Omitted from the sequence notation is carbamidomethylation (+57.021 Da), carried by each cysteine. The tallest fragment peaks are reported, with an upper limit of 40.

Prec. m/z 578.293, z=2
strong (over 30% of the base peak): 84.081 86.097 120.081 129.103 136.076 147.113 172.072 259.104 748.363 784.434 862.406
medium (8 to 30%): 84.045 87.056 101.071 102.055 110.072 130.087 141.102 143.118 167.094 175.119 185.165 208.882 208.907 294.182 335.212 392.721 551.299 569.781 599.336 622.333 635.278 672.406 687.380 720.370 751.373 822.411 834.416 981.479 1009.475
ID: FRDESLNFK (confidence 99%)
Molecular formula: C52H78N14O16
Theoretical neutral mass: 1154.5720 Da
Matched intensity: 60%
Bonds covered: 4 of 8
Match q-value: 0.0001
Source protein: Putative ATP-binding cassette sub-family E member 1 (TGGT1_216790, A0A125YMA0)
Organism: Toxoplasma gondii
Precursor neutral mass: 1154.571 Da
Fragment annotation:
- Imm-E-H2O, 84.045
- Imm-K-NH3, 84.081
- Imm-L/I, 86.097
- Imm-N, 87.056
- Imm-E, 102.055
- Imm-F, 120.081
- y1-H2O, 129.103
- y1-NH3, 130.087
- y1, 147.113
- y2, 294.182
- prec-NH3²⁺, 569.781
- b5, 635.278
- a6, 720.370
- b6, 748.363
- a7, 834.416
- b7, 862.406
- a8, 981.479
- b8, 1009.475

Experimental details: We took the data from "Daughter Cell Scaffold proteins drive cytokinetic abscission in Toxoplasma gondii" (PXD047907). Species sampled: Toxoplasma gondii GT1. Conditions of this sample: material: tachyzoites. The proteins were cleaved with trypsin. MS instrument: Q Exactive.